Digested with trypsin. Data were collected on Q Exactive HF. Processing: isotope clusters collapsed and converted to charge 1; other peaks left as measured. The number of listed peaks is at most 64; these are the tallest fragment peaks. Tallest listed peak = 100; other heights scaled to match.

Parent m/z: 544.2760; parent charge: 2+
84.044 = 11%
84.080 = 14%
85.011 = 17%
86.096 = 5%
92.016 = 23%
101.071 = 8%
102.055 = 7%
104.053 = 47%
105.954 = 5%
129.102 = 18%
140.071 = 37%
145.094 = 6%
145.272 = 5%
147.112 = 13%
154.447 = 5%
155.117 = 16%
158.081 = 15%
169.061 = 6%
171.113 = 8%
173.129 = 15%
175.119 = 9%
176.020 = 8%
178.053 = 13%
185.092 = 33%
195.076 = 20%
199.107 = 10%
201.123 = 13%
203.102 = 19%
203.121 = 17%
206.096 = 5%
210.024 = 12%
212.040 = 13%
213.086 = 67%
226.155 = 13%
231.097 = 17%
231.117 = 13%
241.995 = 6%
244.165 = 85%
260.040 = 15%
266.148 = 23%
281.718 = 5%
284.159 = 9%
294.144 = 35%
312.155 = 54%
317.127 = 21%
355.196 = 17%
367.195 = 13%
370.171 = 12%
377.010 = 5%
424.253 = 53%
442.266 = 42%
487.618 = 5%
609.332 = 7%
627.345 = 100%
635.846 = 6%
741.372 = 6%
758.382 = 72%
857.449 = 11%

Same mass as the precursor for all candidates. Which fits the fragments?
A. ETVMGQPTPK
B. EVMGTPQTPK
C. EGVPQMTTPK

ETVMGQPTPK (A).

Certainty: 99%
Identified fragments: y6 (627.345), y2 (244.165), y7 (758.382), b2-H2O (213.086), b3-H2O (312.155), y4-H2O (424.253), imm(M) (104.053), y4 (442.266), int(MGQ) (317.127), a2 (203.102), y1-H2O (129.102), int(VM-CO) (203.121), b2 (231.097), int(TV-CO) (173.129), imm(K-NH3) (84.080), int(TV) (201.123), y2-H2O (226.155), y1 (147.112), int(VM) (231.117), y8 (857.449), imm(E-H2O) (84.044), int(PT) (199.107), int(PT-CO) (171.113), imm(Q) (101.071), a1 (102.055), y6-H2O (609.332)